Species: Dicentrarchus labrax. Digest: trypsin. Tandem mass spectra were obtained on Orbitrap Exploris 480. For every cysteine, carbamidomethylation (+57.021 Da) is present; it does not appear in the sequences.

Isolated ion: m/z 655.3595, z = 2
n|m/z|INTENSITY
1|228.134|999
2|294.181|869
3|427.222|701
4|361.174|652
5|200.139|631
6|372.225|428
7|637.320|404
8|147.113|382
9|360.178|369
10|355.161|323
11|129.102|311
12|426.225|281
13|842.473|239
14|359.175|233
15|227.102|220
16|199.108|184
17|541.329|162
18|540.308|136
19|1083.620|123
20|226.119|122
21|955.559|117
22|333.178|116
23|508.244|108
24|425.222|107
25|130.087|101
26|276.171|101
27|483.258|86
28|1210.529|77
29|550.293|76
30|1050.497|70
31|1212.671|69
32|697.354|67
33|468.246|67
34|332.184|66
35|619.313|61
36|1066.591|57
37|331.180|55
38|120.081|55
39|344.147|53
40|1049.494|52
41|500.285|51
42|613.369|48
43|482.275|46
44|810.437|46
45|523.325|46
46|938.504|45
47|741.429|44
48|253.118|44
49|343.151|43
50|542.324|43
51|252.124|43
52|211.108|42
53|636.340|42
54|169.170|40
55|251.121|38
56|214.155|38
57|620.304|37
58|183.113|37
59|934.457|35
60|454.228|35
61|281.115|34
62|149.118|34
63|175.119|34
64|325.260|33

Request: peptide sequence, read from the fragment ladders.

The precursor's neutral mass is 1308.704 Da, given m/z 655.3595 and charge 2+.

y ladder as read from the C-terminus, with water plus a proton (19.018) as the base:
y1 147.113: +128.095 = K
y3 372.225: +225.112 = possibly P + Q (order not shown)
y4 500.285: +128.060 = Q
y5 613.369: +113.084 = L/I
y6 741.429: +128.060 = Q
y7 842.473: +101.044 = T
y8 955.559: +113.086 = L/I
y9 1083.620: +128.061 = Q
y10 1212.671: +129.051 = E
From: last y ion; to: whole peptide (MH+); difference: 97.04 = P

b series, read from the N-terminus, beginning at a proton (1.007):
b2 227.102: +226.095 = possibly E + P (order not shown)
b3 355.161: +128.059 = Q
b4 468.246: +113.085 = L/I
b6 697.354: +229.108 = possibly Q + T (order not shown)
b7 810.437: +113.083 = L/I
b8 938.504: +128.067 = Q
From the last b ion to the whole peptide (MH+, less water): 353.20 = an unread stretch

So far the sequence reads PEQLTQLQ[225.112 Da]K, with masses in place of the unread parts. Leu and Ile weigh the same, so both are written L.

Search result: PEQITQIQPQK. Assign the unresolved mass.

- PQ: calculated 225.111, observed 225.112
Peptide mass: 1308.704 Da (calculated).

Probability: 0.99
Assignments: [(129.102, "y(1)-H2O"), (130.087, "y(1)-NH3"), (147.113, "y(1)"), (199.108, "a(2)"), (227.102, "b(2)"), (355.161, "b(3)"), (372.225, "y(3)"), (468.246, "b(4)"), (482.275, "y(4)-H2O"), (483.258, "y(4)-NH3"), (500.285, "y(4)"), (613.369, "y(5)"), (697.354, "b(6)"), (741.429, "y(6)"), (810.437, "b(7)"), (842.473, "y(7)"), (938.504, "b(8)"), (955.559, "y(8)"), (1066.591, "y(9)-NH3"), (1083.620, "y(9)"), (1212.671, "y(10)")]